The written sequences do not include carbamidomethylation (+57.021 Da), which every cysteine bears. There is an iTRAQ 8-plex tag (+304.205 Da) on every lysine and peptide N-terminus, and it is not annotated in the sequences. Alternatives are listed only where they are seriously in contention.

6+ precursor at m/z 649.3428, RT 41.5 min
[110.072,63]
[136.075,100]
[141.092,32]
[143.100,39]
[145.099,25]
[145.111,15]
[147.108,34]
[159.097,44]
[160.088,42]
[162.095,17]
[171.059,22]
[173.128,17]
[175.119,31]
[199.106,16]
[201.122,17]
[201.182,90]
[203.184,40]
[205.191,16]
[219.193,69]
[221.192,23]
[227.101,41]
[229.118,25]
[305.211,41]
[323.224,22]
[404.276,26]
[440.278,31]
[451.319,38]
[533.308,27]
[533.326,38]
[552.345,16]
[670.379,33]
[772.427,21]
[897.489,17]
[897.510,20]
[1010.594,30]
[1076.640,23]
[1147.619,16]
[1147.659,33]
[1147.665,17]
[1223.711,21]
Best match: VEHINLHPELDGQEYVVEFDFPGKDSIR 90%
Precursor error: +0.8 ppm
Cleavages seen: 9 of 27
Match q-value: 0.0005
Taxon: Mus musculus
Measured neutral mass: 3890.013 Da
Residues whose order the peaks leave open: I4-N5, P8-D20, P22-I27
Ion assignments: 110.072 (Imm-H); 136.075 (Imm-Y); 175.119 (y1); 305.211 (intact tag); 404.276 (b1); 533.326 (b2); 670.379 (b3); 897.510 (b5); 1010.594 (b6); 1076.640 (y7); 1147.659 (b7); 1223.711 (y8)

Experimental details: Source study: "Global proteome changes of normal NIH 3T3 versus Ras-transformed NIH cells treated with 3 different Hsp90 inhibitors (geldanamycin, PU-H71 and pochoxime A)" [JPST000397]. This one is from Mus musculus. Recorded for this sample: material: cultured fibroblast cells; time: 24 h treatment; medium: DMEM with 10% fetal bovine serum; mixed in run: normal NIH-3T3 and Ras-transformed NIH-3T3 cells treated with vehicle (DMSO), geldanamycin, PU-H71 or pochoxime A. Proteins were digested with trypsin. Acquired on TripleTOF 5600.